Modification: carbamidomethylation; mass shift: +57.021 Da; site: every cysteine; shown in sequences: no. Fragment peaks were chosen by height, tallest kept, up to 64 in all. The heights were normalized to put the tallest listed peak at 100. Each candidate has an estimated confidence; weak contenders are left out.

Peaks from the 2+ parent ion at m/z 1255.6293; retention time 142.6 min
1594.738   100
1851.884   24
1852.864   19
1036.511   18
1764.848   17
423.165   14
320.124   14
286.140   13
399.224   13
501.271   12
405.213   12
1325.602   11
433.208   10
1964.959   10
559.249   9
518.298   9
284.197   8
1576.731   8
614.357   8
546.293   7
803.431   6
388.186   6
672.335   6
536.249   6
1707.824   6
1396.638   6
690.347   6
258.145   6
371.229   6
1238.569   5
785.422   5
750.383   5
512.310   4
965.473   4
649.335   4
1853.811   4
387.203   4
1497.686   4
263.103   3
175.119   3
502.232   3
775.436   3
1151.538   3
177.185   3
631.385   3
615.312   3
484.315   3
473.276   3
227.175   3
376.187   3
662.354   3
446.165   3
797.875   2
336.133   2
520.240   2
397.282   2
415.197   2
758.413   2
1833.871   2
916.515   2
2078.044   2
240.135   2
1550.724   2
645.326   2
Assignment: no confident match
Neutral mass: 2509.244 Da

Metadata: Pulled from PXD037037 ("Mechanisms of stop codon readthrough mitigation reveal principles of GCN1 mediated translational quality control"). Organisms in this study: Caenorhabditis elegans and Homo sapiens. Protease: trypsin. Data were collected with HCD fragmentation on Q Exactive HF.